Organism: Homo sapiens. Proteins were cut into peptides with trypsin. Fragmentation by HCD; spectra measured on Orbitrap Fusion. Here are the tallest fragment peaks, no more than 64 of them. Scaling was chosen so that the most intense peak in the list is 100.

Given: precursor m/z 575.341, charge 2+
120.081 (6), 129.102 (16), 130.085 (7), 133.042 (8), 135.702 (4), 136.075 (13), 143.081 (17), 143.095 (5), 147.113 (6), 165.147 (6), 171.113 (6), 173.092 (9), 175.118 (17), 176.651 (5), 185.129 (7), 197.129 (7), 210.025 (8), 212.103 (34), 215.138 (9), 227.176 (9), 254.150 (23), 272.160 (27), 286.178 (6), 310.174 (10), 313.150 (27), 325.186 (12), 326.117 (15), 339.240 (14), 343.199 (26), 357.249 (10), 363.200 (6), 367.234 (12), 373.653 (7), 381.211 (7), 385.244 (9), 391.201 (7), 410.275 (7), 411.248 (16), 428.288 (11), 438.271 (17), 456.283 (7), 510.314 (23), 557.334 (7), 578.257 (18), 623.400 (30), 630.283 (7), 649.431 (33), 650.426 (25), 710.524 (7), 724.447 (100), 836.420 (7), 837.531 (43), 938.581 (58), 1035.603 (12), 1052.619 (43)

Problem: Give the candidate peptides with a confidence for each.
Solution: PNTLTLVHVR
P(correct): 0.99
Runners-up: nothing close

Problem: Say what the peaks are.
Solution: {"y1": 175.118, "internal TL-H2O": 197.129, "b2": 212.103, "internal TL": 215.138, "b3": 313.150, "y3": 411.248, "y4": 510.314, "y5": 623.400, "y6": 724.447, "y7": 837.531, "y8": 938.581, "y9-NH3": 1035.603, "y9": 1052.619}

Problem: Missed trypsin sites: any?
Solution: None present.

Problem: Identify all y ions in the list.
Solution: y1, y3, y4, y5, y6, y7, y8 and y9.

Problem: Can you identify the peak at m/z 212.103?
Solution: m/z 212.103 is identified as b2, representing the first 2 residues (PN), charge 1+.